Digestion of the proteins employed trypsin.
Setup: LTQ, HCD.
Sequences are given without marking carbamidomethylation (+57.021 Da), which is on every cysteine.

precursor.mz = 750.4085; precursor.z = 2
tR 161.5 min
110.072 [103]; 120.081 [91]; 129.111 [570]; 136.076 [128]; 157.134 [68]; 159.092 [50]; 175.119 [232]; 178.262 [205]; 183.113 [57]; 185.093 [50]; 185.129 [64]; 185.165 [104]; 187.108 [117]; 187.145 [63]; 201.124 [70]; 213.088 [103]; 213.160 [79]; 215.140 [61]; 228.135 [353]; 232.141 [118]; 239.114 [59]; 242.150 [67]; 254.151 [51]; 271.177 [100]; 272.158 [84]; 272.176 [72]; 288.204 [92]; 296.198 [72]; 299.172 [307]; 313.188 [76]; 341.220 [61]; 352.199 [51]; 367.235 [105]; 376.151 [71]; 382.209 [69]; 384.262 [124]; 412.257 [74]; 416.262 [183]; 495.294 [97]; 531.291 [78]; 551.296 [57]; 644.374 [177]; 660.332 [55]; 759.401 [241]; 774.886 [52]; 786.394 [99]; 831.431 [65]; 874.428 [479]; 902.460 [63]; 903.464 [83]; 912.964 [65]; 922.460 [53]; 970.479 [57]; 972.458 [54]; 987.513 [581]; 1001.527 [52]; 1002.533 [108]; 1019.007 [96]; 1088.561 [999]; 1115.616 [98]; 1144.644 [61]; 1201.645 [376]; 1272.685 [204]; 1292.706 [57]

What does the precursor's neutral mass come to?
The m/z less the proton mass (1.00728), all multiplied by 2, is 1498.802 Da.

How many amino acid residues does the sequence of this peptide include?
15 residues long.

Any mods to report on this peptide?
No, nothing to report.

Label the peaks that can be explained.
y10 (1088.561), y9 (987.513), y8 (874.428), y11 (1201.645), b3 (228.135), b4 (299.172), y7 (759.401), y1 (175.119), y12 (1272.685), y4 (416.262), y6 (644.374), a5 (384.262), y2 (232.141), a4 (271.177), b6-H2O (495.294), y5 (531.291), b5 (412.257), int AL-CO (157.134), int ALG (242.150), int AL (185.129), int LT-CO (187.145), int LT (215.140), int GVAL (341.220), y9-NH3 (970.479)

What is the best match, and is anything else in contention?
AGVALTLDDLDALGR
Probability: 0.99
Alternative assignments: none found

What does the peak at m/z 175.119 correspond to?
Identity of m/z 175.119: y1 - the last residue (R), charge 1+.

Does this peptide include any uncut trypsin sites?
None present.

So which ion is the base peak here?
The ion y10 accounts for m/z 1088.561: the last 10 residues (TLDDLDALGR), charge 1+.

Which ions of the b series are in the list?
b3, b4 and b5.